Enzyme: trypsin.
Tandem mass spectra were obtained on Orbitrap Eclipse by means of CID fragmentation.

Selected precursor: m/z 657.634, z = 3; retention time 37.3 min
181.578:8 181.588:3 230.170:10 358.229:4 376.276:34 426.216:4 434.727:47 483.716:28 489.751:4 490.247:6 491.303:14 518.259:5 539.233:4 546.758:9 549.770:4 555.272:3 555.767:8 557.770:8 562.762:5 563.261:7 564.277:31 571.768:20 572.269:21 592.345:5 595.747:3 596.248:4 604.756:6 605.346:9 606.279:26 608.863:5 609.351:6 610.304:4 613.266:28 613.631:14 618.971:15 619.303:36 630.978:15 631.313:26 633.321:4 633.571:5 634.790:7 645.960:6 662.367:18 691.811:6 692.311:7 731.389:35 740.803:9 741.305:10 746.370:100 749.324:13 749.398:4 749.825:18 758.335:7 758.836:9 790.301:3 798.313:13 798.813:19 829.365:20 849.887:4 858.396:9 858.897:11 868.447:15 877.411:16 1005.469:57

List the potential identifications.
[TMT6plex]-QC[Carbamidomethyl]IDMQHS[Phospho]GNDK[TMT6plex]
ID confidence: 99%

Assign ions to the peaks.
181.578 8 none
181.588 3 none
230.170 10 tag ion
358.229 4 b1
376.276 34 y1
426.216 4 none
434.727 47 y6-H3PO4 2+
483.716 28 y6 2+
489.751 4 none
490.247 6 none
491.303 14 y2
518.259 5 b2
539.233 4 y7-NH3 2+
546.758 9 none
549.770 4 none
555.272 3 none
555.767 8 none
557.770 8 none
562.762 5 b7-H2O 2+
563.261 7 b7-H2O 2+ isotope
564.277 31 y8-H3PO4 2+
571.768 20 b7 2+
572.269 21 b7 2+ isotope
592.345 5 none
595.747 3 none
596.248 4 none
604.756 6 y8-NH3 2+
605.346 9 y3
606.279 26 b8-H3PO4 2+
608.863 5 none
609.351 6 none
610.304 4 none
613.266 28 y8 2+
613.631 14 none
618.971 15 none
619.303 36 none
630.978 15 none
631.313 26 none
633.321 4 none
633.571 5 none
634.790 7 b9-H3PO4 2+
645.960 6 none
662.367 18 y4
691.811 6 b10-H3PO4 2+
692.311 7 b10-H3PO4 2+ isotope
731.389 35 y5-H3PO4
740.803 9 b10 2+
741.305 10 b10 2+ isotope
746.370 100 b4
749.324 13 b11-H3PO4 2+
749.398 4 none
749.825 18 b11-H3PO4 2+ isotope
758.335 7 none
758.836 9 none
790.301 3 none
798.313 13 b11 2+
798.813 19 b11 2+ isotope
829.365 20 y5
849.887 4 none
858.396 9 none
858.897 11 none
868.447 15 y6-H3PO4
877.411 16 b5
1005.469 57 b6

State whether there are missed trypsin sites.
No missed cleavages.

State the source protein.
Uncharacterized protein (PF3D7_1313800, C0H5B3), residues 2676 to 2687.

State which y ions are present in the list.
y1, y2, y3, y4, y5, y6 and y8.

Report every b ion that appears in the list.
b1, b2, b4, b5, b6, b7, b10 and b11.